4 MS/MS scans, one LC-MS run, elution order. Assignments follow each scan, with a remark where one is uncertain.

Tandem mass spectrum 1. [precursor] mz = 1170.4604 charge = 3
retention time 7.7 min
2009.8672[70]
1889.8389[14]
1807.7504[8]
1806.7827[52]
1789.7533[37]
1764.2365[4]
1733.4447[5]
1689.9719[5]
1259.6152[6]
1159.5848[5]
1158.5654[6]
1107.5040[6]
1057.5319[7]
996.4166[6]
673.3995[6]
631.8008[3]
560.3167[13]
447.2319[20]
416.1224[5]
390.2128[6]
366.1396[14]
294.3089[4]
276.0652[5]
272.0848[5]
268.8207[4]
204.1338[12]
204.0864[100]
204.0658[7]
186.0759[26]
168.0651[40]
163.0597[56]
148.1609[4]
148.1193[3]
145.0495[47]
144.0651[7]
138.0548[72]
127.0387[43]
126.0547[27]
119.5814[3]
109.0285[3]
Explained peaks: y2 204.1338, y3 390.2128, y4 447.2319, y5 560.3167, y6 673.3995, y9 1057.5319, y10 1158.5654, y11 1259.6152, b2 276.0652, b4-18 416.1224, HexNAc fragment 138.0548, HexNAc fragment 144.0651, HexNAc-2H2O 168.0651, HexNAc-H2O 186.0759, HexNAc 204.0864, HexHexNAc 366.1396, Y0 1806.7827, Y1 2009.8672
Plausible peptides:
- DC[Carbamidomethyl]SAN[Glycan:HexNAc2Hex8]TTSC[Carbamidomethyl]HILGWGK (90%)
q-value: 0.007 | Stretches of unproven order: D1-C2, S3-N5, S8-H10, G15-K16

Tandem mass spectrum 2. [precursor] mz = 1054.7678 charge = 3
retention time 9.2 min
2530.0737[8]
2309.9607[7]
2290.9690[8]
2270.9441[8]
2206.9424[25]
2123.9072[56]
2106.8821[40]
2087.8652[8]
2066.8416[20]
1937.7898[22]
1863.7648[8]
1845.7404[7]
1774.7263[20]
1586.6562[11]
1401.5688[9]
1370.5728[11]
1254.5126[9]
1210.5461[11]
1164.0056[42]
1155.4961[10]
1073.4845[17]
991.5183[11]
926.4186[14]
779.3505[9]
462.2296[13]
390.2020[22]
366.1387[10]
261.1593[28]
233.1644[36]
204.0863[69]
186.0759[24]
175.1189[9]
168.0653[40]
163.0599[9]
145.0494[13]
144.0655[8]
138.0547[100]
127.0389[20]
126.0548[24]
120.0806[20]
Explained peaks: no assignments
Plausible peptides: no confident match

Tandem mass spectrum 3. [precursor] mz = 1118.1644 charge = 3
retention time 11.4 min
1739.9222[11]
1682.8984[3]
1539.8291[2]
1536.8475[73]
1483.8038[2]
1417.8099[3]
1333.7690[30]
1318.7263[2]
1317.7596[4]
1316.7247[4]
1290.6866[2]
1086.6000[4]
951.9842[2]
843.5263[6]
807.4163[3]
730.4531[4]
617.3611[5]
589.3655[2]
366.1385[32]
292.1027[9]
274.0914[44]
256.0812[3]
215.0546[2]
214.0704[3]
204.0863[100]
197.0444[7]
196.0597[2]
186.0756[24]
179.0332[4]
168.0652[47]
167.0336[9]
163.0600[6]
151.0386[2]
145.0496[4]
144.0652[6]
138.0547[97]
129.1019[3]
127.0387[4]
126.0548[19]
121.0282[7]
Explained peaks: b5 617.3611, b6 730.4531, b7 843.5263, b9 1086.6000, y1-18 129.1019, HexNAc fragment 138.0547, HexNAc fragment 144.0652, HexNAc-2H2O 168.0652, HexNAc-H2O 186.0756, HexNAc 204.0863, NeuAc-H2O 274.0914, NeuAc 292.1027, HexHexNAc 366.1385, Y0 1333.7690, Y1 1536.8475, Y1+Fuc 1682.8984, Y2 1739.9222
Plausible peptides:
- KLDFIILN[Glycan:HexNAc3Hex6Fuc1NeuAc1]ETK (90%)
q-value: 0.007 | Stretches of unproven order: K1-I5, N8-E9, T10-K11

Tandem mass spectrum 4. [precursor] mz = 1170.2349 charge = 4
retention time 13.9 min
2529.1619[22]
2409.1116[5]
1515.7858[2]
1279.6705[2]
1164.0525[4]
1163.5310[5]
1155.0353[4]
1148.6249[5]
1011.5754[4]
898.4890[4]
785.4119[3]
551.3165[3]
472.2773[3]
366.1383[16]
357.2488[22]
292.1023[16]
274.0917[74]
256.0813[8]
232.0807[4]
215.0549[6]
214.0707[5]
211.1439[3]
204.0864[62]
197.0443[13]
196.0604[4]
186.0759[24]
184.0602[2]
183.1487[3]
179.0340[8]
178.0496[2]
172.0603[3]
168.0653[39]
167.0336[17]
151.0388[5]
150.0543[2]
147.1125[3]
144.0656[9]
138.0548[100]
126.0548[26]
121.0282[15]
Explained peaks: y1 147.1125, y3 357.2488, y4 472.2773, y7 785.4119, y8 898.4890, y9 1011.5754, y10 1148.6249, y11 1279.6705, y13 1515.7858, HexNAc fragment 138.0548, HexNAc fragment 144.0656, HexNAc-2H2O 168.0653, HexNAc-H2O 186.0759, HexNAc 204.0864, NeuAc-H2O 274.0917, NeuAc 292.1023, HexHexNAc 366.1383, Y0^2+ 1163.5310, Y1 2529.1619, int(PL-28) 183.1487, int(PL) 211.1439
Plausible peptides:
- YGNMTEDHVMHLLQNADPLK plus an N-glycan near 2352 Da; its composition is open (90%)

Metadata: Conditions of this sample: material: cells. Digestion of the proteins employed trypsin. The instrument was Orbitrap Fusion Lumos.